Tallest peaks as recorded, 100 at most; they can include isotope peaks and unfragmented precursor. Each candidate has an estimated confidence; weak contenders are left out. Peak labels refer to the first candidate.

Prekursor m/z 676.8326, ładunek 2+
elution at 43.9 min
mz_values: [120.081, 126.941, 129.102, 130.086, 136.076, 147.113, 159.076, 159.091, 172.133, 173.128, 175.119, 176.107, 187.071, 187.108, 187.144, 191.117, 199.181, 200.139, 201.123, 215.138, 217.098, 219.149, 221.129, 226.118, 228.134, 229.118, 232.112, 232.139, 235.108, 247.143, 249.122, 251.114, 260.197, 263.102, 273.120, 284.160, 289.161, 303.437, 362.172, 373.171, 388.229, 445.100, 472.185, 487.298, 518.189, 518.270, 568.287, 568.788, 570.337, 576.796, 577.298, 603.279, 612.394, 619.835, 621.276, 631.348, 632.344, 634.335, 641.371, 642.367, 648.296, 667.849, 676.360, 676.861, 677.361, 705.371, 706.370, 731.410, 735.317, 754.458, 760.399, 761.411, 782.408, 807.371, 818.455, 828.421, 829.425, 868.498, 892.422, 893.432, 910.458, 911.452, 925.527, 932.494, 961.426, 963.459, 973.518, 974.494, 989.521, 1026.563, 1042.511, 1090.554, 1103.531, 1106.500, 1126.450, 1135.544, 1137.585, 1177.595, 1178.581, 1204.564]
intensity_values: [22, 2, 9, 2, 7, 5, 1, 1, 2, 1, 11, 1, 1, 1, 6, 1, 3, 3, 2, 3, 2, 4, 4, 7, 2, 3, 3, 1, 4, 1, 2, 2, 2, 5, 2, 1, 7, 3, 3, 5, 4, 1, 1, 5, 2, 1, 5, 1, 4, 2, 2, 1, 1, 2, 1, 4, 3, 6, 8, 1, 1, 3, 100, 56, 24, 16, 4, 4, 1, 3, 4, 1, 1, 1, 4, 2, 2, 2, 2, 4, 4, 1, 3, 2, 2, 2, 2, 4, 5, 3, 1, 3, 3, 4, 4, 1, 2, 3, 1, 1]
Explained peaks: y1 +R (175.119), y2 +G (232.139), y3 +G (289.161), y4 +V (388.229), y5 +V (487.298), y6 +M[Oxidation] (634.335), y7 +A (705.371), y8 +L (818.455), y9 +N (932.494), y10 +G (989.521), y11 +T (1090.554), b2 +FD (263.102), b6 (648.296), y6-CH4SO (570.337), y7-CH4SO (641.371), y8-CH4SO (754.458), y9-CH4SO (868.498), y11-CH4SO (1026.563), b5-NH3 (518.189), a2 (235.108), int(TGN) (273.120), Imm-F (120.081), y7 M+1 (706.370)
Leading candidate: FDTGNLAM[Oxidation]VVGGR
ID confidence: 99%
Modified residues: oxidation on M8
Precursor error: -3.5 ppm
Bond coverage: 11 of 12
Neutral mass: 1351.651 Da
Order not shown by the fragments: F1-D2

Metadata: The sample under study is from Stylophora pistillata. The study asks how two pocilloporid corals, Stylophora pistillata and Pocillopora damicornis, adjust their proteomes to ocean acidification. Colonies were kept for about two months in seawater at control (~480 ppm), moderate (~940 ppm) or high (~2800 ppm) pCO2, and whole-body tissue was analysed by label-free quantitative proteomics with three or more replicates per species and treatment. Proteolysis: trypsin. Method used for fragmentation: HCD.